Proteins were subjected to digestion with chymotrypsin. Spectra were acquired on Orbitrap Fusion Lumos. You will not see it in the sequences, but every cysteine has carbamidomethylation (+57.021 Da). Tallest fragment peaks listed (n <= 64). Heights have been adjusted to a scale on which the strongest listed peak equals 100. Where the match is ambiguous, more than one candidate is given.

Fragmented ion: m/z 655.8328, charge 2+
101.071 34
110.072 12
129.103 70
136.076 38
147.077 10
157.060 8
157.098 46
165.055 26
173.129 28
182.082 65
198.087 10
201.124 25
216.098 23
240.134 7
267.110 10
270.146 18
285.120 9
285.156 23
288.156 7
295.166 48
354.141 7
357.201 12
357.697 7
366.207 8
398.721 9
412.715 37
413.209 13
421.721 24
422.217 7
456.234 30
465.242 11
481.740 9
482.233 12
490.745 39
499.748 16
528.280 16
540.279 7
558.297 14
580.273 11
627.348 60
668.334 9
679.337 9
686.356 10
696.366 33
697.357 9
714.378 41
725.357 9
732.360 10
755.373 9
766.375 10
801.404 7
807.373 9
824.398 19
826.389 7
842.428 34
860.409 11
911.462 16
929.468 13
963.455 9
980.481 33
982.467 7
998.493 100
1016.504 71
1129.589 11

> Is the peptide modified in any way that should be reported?
No, nothing to report.

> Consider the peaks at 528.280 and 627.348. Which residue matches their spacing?
Here the gap is 99.068, a match for valine (V) with its residue mass of 99.068.

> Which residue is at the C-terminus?
Tyrosine [Y].

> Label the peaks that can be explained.
imm(Q) 101.071; a2 129.103; imm(Y) 136.076; b2 157.098; int SI-CO 173.129; y1 182.082; int SQ-H2O 198.087; int SI 201.124; int SQ 216.098; int SSI-H2O 270.146; b3 285.156; int SSI 288.156; y2 295.166; b7++ 357.697; b8-H2O++ 412.715; b8-NH3++ 413.209; b8++ 421.721; b9-H2O++ 456.234; b9++ 465.242; b10-H2O++ 499.748; b5 528.280; b6 627.348; b7-H2O 696.366; b7-NH3 697.357; b7 714.378; b9-H2O 911.462; b9 929.468; b10-H2O 998.493; b10 1016.504; b11 1129.589

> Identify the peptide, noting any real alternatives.
GVQKDVSQSSIY, confident, 99%

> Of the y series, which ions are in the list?
y1 and y2.